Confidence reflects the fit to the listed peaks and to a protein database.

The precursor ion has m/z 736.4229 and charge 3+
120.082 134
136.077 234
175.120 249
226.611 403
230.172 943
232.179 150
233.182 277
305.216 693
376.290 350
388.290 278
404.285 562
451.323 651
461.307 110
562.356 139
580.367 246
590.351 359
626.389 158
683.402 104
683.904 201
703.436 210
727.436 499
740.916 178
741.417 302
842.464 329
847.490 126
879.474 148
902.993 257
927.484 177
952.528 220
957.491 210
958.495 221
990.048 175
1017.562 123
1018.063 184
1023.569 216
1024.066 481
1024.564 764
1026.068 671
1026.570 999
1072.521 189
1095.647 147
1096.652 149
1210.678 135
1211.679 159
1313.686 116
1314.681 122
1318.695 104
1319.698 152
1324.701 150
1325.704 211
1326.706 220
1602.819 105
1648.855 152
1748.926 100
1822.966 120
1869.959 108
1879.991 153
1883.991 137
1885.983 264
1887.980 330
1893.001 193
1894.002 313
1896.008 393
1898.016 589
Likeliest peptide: [+304.2071]-VGELK[+304.2071]DDDFEK[+304.2071]
Certainty: confident
Lower-ranked matches: nothing close
Modifications: a TMTpro tag on the N-terminus, a TMTpro tag on K5 and a TMTpro tag on K11 | Precursor mass error: +7.5 ppm | Protein: Dual specificity mitogen-activated protein kinase kinase 1 (Map2k1, P31938) | Neutral mass: 2206.247 Da | Order taken from the database: none
Fragment matches:
305.216 cleaved tag
451.323 y1+
404.285 b1+
727.436 y3+
590.351 b3+
376.290 a1+
842.464 y4+
741.417 b8++ isotope
580.367 y2+
958.495 y5+ isotope
957.491 y5+
703.436 b4+
1072.521 y6+
740.916 b8++
562.356 a3+
120.082 imm F
461.307 b2+
683.402 b7++

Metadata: Species: Mus musculus. The sample: run type: fraction series; material: neocortex; fraction: basic pH fraction 64. Digest: trypsin. These are HCD spectra acquired on Orbitrap Exploris 480.